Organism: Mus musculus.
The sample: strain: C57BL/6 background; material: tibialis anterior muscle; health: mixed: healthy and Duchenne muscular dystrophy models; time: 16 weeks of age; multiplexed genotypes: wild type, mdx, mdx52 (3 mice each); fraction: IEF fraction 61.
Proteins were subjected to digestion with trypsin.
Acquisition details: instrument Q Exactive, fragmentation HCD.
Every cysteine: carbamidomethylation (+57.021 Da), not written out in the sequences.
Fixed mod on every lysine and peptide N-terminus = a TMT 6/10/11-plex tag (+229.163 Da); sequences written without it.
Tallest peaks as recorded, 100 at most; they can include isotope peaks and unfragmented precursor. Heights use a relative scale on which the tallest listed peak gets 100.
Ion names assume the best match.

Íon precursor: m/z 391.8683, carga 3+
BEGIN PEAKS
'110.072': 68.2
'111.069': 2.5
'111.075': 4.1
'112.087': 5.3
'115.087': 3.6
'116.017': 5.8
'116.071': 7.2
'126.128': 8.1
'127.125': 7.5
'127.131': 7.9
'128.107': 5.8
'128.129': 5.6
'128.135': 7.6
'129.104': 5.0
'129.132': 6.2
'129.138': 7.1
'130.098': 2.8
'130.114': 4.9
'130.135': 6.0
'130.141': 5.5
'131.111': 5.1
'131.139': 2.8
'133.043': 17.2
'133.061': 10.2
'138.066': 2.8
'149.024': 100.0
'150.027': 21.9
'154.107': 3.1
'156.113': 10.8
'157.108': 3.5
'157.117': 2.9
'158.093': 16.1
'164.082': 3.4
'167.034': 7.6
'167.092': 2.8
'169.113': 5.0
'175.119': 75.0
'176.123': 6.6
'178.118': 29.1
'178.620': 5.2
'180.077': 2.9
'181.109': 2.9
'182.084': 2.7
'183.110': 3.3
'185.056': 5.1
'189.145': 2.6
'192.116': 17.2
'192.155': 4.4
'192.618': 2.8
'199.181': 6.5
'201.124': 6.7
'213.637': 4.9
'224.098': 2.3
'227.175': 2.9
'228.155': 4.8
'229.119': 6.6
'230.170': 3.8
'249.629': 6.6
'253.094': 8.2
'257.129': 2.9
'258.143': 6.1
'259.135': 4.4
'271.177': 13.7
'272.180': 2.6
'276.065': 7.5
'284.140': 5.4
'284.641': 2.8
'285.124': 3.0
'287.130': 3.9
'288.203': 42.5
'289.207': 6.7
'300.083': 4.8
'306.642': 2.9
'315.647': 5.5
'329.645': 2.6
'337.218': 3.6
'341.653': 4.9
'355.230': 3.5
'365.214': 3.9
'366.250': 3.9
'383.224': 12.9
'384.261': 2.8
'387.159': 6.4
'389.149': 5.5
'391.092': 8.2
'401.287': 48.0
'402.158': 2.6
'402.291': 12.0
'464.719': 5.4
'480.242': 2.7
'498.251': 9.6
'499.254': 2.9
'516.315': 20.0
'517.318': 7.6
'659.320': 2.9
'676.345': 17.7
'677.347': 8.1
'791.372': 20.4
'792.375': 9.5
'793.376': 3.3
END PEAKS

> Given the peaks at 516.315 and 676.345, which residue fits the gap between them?
The separation is 160.030, consistent with cysteine (C) with carbamidomethylation at residue mass 160.031.

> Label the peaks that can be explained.
175.119 is y(1) +R, 288.203 is y(2) +L, 401.287 is y(3) +L, 516.315 is y(4) +D, 676.345 is y(5) +C, 791.372 is y(6) +D, 383.224 is b(1) +H[Oxidation], 192.116 is b(1)^2+, 498.251 is b(2) +D, 249.629 is b(2)^2+, 329.645 is b(3)^2+ +C, 387.159 is b(4)^2+ +D, 157.108 is y(1)-18, 158.093 is y(1)-17, 271.177 is y(2)-17, 384.261 is y(3)-17, 659.320 is y(5)-17, 480.242 is b(2)-18, 355.230 is a(1), 199.181 is int LL-28, 201.124 is int DL-28, 227.175 is int LL, 229.119 is int DL, 276.065 is int DC, 389.149 is int CDL, 391.092 is int DCD, 110.072 is imm. H, 112.087 is imm. R-17, 133.043 is imm. C(cam), 230.170 is cleaved tag, 126.128 is reporter ion, 127.125 is reporter ion, 127.131 is reporter ion, 128.129 is reporter ion, 128.135 is reporter ion, 129.132 is reporter ion, 129.138 is reporter ion, 130.135 is reporter ion, 130.141 is reporter ion, 131.139 is reporter ion, 111.075 is imm. H iso1, 176.123 is y(1) iso1, 192.618 is b(1)^2+ iso1, 272.180 is y(2)-17 iso1, 289.207 is y(2) iso1, 402.291 is y(3) iso1, 499.254 is b(2) iso1, 517.318 is y(4) iso1, 677.347 is y(5) iso1, 792.375 is y(6) iso1, 793.376 is y(6) iso2

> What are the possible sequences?
H[Oxidation]DCDLLR, 90%